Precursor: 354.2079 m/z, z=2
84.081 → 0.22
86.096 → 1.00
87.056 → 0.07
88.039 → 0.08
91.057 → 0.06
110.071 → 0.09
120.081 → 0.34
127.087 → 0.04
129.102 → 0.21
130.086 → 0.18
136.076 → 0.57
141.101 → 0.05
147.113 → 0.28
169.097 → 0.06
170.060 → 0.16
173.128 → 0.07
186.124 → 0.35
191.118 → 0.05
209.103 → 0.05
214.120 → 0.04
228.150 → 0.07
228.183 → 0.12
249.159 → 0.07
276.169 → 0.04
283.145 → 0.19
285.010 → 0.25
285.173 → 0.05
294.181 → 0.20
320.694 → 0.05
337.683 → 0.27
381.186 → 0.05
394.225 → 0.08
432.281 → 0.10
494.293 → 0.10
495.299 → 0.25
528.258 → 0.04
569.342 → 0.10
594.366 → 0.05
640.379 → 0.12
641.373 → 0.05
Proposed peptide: GVGSLFK 75%; or something else 25%
Measured neutral mass: 706.401 Da
Peak identities:
mz,ion
147.113,y1
294.181,y2
494.293,y4
214.120,b3
130.086,y1-NH3
276.169,y2-H2O
283.145,b4-H2O
129.102,a2
186.124,a3
84.081,immonium K-NH3
86.096,immonium L/I
120.081,immonium F

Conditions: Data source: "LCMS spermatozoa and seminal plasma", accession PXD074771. Sample: Equus caballus. Digestion of the proteins employed trypsin. Fragmentation: HCD; instrument: Q Exactive HF.